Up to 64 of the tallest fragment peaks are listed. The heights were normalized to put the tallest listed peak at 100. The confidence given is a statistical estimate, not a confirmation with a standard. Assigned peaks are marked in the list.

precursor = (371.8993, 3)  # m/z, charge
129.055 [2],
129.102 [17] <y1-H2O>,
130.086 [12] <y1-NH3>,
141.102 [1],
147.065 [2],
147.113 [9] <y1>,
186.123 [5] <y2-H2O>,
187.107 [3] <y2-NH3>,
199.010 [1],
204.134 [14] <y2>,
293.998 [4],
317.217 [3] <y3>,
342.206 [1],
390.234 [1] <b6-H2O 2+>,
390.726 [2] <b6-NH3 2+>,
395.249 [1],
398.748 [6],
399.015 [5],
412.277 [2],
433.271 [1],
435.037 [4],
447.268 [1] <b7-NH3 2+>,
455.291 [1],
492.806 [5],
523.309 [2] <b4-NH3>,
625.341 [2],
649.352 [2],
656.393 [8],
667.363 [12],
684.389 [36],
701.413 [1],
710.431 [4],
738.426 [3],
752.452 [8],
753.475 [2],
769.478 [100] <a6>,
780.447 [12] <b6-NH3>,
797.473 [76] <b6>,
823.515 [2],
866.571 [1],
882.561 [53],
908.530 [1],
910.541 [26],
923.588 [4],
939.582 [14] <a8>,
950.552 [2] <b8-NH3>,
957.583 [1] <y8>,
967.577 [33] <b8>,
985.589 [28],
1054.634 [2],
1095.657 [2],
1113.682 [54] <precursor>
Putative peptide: RVQRKELGK
Probability correct: 0.99
Elemental formula: C47H88N18O13; Precursor mass error: -1.6 ppm; Observed mass: 1112.676 Da

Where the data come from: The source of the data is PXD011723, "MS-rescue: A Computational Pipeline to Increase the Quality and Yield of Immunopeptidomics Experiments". Origin (species): Homo sapiens. Enzyme: none (no digestion step). These spectra were measured on Orbitrap Fusion Lumos.